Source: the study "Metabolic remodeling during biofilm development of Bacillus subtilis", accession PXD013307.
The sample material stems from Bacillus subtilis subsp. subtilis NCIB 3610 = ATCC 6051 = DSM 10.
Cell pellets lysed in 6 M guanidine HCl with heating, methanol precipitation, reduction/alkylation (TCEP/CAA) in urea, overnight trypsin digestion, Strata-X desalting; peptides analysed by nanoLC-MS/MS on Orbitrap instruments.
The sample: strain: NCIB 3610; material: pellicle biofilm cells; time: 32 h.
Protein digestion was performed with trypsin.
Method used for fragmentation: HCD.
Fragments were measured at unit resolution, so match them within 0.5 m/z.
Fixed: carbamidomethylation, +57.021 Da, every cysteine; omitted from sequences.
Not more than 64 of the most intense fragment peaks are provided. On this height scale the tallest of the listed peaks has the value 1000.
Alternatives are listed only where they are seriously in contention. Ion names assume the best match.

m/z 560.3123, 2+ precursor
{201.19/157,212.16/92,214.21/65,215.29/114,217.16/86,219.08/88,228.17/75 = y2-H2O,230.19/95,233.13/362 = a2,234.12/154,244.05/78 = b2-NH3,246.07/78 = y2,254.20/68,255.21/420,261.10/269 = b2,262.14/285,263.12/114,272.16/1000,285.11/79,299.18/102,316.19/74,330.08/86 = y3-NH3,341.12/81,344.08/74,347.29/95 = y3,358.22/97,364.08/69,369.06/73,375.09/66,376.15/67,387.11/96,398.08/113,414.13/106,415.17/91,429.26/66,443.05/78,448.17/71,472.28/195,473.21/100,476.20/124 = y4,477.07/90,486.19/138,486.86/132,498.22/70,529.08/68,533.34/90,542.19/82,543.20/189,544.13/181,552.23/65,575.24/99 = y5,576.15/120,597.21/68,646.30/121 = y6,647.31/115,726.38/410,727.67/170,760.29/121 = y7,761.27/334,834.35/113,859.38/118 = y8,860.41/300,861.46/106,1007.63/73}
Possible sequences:
1. LFVNAVETAR	0.90
PTMs: none
Monoisotopic mass: 1118.6084 Da
Matched intensity: 18%
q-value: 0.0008
Protein: Uncharacterized protein YxbD (yxbD, P46328)
Residues whose order the peaks leave open: L1-F2, A9-R10